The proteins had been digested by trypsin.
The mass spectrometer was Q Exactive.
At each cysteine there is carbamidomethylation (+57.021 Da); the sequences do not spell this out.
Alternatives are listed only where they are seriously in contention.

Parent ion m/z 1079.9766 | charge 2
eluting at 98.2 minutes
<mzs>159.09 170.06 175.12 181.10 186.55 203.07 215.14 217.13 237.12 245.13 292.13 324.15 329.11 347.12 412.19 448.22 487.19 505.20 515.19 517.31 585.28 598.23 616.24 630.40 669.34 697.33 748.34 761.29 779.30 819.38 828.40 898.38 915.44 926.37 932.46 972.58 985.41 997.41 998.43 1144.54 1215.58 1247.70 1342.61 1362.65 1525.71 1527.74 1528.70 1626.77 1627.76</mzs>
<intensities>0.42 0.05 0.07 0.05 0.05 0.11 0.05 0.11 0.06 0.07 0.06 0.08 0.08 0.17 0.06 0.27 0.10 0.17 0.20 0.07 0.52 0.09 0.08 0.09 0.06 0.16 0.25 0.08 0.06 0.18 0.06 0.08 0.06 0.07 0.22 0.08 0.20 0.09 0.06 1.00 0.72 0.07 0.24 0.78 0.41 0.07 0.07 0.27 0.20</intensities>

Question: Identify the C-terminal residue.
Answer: Residue: lysine (K).

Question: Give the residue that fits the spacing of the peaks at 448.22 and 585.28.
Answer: The residue matching the gap of 137.06 is histidine (H), residue mass 137.06.

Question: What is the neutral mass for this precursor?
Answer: Neutral mass = 2 × (m/z − 1.00728) = 2157.939 Da.

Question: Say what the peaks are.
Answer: y3+ = 448.22; y4+ = 585.28; y5+ = 748.34; y6+ = 819.38; y7+ = 932.46; y9+ = 1144.54; y10+ = 1215.58; y11+ = 1362.65; y12+ = 1525.71; y13+ = 1626.77; b2+ = 203.07; b4+ = 347.12; y7-NH3+ = 915.44; b4-H2O+ = 329.11; b5-H2O+ = 515.19; b6-H2O+ = 616.24; b7-H2O+ = 779.30; b8-H2O+ = 926.37; b9-H2O+ = 997.41; internal-HW = 324.15; internal-TYF = 412.19; Imm-W = 159.09

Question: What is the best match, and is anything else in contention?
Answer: SDGSWTYFAPDIAYHWDK
Confidence in the match: confident, 99%

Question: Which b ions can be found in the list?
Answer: b2 and b4.

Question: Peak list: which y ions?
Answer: y3, y4, y5, y6, y7, y9, y10, y11, y12 and y13.

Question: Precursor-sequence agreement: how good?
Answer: theoretical_mz=1079.9789; error=-2.1 ppm.